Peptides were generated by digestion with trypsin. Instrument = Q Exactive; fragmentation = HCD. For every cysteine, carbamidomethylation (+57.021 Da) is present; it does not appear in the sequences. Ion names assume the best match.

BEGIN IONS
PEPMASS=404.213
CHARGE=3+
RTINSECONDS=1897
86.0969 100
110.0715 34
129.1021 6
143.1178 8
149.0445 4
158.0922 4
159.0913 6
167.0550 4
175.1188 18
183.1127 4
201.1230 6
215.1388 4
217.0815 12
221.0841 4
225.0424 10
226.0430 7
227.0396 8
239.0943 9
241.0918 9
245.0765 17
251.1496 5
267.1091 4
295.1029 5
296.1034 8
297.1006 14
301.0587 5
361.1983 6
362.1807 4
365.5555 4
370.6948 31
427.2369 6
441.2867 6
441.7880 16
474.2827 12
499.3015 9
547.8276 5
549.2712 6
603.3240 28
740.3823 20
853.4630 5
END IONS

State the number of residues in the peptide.
It contains 9 residues.

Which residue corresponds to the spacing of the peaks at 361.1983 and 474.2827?
The observed gap, 113.0844, agrees with the residue mass of leucine or isoleucine (L/I), 113.0841.

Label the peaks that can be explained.
mz,ion
86.0969,L/I immonium
110.0715,H immonium
158.0922,y1-NH3+
159.0913,W immonium
175.1188,y1+
201.1230,a2+
217.0815,DE-CO internal
245.0765,DE internal
251.1496,LH internal
267.1091,HE internal
361.1983,y2+
362.1807,y5-NH3++
370.6948,y5++
427.2369,y6++
474.2827,y3+
549.2712,y8++
603.3240,y4+
740.3823,y5+
853.4630,y6+

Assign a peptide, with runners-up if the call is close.
LDELHELWR
ID confidence: secure, 99%

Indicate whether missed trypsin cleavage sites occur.
No, none.

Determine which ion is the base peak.
m/z 86.0969 is due to L/I immonium, that is, the immonium ion of leucine or isoleucine.